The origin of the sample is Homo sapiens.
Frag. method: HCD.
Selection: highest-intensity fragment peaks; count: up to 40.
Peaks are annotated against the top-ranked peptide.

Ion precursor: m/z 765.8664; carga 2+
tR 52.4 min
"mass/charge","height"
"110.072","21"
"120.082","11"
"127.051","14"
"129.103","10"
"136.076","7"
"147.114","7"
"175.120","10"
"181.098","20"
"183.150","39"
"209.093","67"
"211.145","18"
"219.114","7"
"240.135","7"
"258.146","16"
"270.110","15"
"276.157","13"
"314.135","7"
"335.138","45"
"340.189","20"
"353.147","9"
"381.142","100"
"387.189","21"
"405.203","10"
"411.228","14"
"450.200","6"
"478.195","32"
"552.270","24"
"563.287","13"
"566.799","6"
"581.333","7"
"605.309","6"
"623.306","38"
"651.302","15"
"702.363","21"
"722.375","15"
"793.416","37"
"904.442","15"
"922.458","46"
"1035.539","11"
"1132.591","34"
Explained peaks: 147.11 (y1) | 276.16 (y2) | 405.20 (y3) | 552.27 (y4) | 623.31 (y5) | 722.38 (y6) | 793.42 (y7) | 922.46 (y8) | 1035.54 (y9) | 1132.59 (y10) | 566.80 (y10(2+)) | 129.10 (y1-H2O) | 258.15 (y2-H2O) | 387.19 (y3-H2O) | 904.44 (y8-H2O) | 209.09 (b2-H2O) | 381.14 (b4-H2O) | 478.20 (b5-H2O) | 183.15 (int. PL-CO) | 211.15 (int. PL) | 219.11 (int. AF) | 270.11 (int. PGD) | 340.19 (int. PLE) | 411.23 (int. PLEA) | 581.33 (int. PLEAVA) | 120.08 (immonium F)
Best hit: EPGDPLEAVAFEEK
Match confidence: 90%
Other candidates: none close
Modified residues: none; Formula: C68H103N15O25; Calculated mass: 1529.7250 Da; Protein: Tyrosine 3-monooxygenase (TH, P07101); Residues: 94-107; Species: Homo sapiens